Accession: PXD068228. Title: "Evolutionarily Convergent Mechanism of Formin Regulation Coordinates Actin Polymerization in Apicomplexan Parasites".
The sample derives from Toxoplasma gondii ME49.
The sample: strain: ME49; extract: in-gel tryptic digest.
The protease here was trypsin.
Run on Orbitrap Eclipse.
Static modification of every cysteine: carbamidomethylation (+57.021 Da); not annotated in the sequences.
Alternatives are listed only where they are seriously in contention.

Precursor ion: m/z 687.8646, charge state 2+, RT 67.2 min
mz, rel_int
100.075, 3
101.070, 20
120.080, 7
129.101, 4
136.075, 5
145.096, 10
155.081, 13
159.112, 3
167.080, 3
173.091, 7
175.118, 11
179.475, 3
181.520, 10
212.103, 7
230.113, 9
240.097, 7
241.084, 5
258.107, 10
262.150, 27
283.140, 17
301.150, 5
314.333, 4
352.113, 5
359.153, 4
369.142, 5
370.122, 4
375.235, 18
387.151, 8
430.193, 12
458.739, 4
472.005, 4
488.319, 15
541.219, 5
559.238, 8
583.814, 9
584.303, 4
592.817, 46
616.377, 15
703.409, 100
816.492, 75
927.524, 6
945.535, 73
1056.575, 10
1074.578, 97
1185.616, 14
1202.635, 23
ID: ATQEEISQLLSR
Reliability: 99%
Modifications: none; Error: -0.3 ppm; Share of listed intensity explained: 89%; Bond coverage: 10 of 11; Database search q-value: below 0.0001; Protein match: Uncharacterized protein (TGME49_314480, S8ER74); Protein's organism: Toxoplasma gondii; Precursor neutral mass: 1373.715 Da; Stretches of unproven order: A1-T2
Peak identities: 703.41 y_6, 1074.58 y_9, 816.49 y_7, 945.54 y_8, 592.82 y_10-H2O²⁺, 262.15 y_2, 1202.64 y_10, 101.07 imm. Q, 375.24 y_3, 283.14 b_3-H2O, 616.38 y_5, 488.32 y_4, 1185.62 y_10-NH3, 155.08 b_2-H2O, 430.19 b_4, 175.12 y_1, 145.10 a_2, 1056.58 y_9-H2O, 258.11 internal QE, 230.11 internal TQ, 387.15 internal QEE, 559.24 b_5, 212.10 internal TQ-H2O, 173.09 b_2, 240.10 internal QE-H2O, 927.52 y_8-H2O, 301.15 b_3, 541.22 b_5-H2O, 369.14 internal QEE-H2O